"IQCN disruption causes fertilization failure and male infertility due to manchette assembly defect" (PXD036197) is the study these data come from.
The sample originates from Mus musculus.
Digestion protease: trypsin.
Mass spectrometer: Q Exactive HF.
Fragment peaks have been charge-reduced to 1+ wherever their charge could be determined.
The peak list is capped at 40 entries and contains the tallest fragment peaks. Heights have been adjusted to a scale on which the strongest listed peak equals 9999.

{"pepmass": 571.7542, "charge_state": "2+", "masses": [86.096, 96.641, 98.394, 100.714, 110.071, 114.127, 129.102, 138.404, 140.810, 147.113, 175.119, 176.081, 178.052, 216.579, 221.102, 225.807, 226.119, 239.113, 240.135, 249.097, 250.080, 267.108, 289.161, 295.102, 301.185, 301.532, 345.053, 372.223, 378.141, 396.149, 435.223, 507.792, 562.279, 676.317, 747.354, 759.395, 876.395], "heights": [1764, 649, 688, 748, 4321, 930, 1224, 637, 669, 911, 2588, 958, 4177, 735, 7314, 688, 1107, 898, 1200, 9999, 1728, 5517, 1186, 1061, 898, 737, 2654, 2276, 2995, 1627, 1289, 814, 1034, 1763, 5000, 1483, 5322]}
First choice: EHEANC(+57.02)INR - secure
Modified residues: carbamidomethylation on C6; Formula: C44H71N17O17S; Intensity explained: 55%; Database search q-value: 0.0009; From protein: Gametocyte specific factor 2 (Gtsf2, Q80Y74); Residues: 58-66
Peaks accounted for:
- Imm-L/I, 86.096
- Imm-H, 110.071
- y1, 175.119
- a2, 239.113
- b2-H2O, 249.097
- b2, 267.108
- y2, 289.161
- b3-H2O, 378.141
- b3, 396.149
- y4, 562.279
- y5, 676.317
- y6, 747.354
- y7, 876.395